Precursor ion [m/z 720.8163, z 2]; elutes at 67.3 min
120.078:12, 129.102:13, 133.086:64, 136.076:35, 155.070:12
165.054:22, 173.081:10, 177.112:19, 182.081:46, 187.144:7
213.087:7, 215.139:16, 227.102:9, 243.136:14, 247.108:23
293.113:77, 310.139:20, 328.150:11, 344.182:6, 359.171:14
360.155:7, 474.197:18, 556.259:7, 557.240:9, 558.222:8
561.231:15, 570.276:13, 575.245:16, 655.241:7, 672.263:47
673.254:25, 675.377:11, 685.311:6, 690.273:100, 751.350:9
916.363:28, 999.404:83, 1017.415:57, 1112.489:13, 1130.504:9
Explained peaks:
  182.081 y1 +Y
  751.350 y6
  213.087 b2 +DP
  360.155 b3 +F
  474.197 b4 +N
  561.231 b5 +S
  690.273 b6 +E
  916.363 b8 +PE
  1017.415 b9 +T
  1130.504 b10 +L
  293.113 y2-H2O
  672.263 b6-H2O
  999.404 b9-H2O
  1112.489 b10-H2O
  187.144 internal-TL-CO
  215.139 internal-TL
  227.102 internal-EP
  243.136 internal-LE
  310.139 internal-PET-H2O
  328.150 internal-PET
  344.182 internal-ETL
  359.171 internal-PFN
  570.276 internal-PETLE
  575.245 internal-PFNSE
  136.076 imm(Y)
Best candidate: DPFNSEPETLEY
Confidence in the match: confident, 99%
Competing matches: none in contention
Elemental formula: C64H89N13O25 | Theoretical neutral mass: 1439.6093 Da | Error: +6.1 ppm | Bonds covered: 9 of 11 | Protein match: Diacylglycerol kinase delta (DGKD, Q16760) | Organism: Homo sapiens | Observed mass: 1439.618 Da

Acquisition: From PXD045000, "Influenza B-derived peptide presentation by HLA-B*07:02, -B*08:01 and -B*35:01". The biological material was derived from Homo sapiens. The sample: strain: C1R.B*35:01; material: B-lymphoblastoid cells; genotype: transfected with HLA-B*35:01; treatment: uninfected; extract: HLA class I peptides immunopurified with W6/32 antibody; fraction: pool 9. Enzyme: none (no digestion step). Instrument for these spectra: Q Exactive.